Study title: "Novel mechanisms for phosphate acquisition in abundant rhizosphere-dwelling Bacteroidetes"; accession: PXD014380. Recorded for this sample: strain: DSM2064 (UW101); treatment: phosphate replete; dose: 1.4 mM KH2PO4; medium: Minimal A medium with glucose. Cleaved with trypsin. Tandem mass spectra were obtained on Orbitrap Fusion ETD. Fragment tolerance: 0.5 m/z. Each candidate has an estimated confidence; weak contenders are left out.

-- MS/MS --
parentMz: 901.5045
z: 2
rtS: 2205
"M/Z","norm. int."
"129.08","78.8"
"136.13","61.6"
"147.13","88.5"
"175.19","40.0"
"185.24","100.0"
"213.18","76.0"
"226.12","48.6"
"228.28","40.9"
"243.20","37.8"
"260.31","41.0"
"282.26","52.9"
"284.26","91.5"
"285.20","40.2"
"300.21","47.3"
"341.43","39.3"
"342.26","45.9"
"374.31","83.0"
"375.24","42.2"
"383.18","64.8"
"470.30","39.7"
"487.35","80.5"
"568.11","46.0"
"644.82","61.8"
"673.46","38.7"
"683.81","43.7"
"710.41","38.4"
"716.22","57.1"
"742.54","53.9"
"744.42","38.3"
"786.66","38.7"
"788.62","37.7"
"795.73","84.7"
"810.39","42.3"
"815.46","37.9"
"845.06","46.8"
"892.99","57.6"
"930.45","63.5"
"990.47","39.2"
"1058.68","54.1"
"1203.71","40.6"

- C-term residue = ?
  Lysine (K).

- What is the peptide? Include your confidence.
  LVSTNQTKDASGIINIK
Confidence: 99%
Runners-up: n/a

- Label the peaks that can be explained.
  129.08 y1-H2O; 147.13 y1; 185.24 a2; 213.18 b2; 260.31 y2; 282.26 b3-H2O; 300.21 b3; 374.31 y3; 487.35 y4; 744.42 b7 or y7; 795.73 y15++; 815.46 y8; 845.06 y16++; 930.45 y9; 1058.68 y10

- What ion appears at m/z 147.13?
  Peak m/z 147.13 -> y1: the last residue (K), charge 1+.

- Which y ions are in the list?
  y1, y2, y3, y4, y8, y9, y10, y15 and y16.

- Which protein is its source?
  Pectate lyase (SAMN02927916_1365, A0ABY0LHB7, Flavobacterium anhuiense), residues 128 to 144 (not unique: other genes encoding it, 2).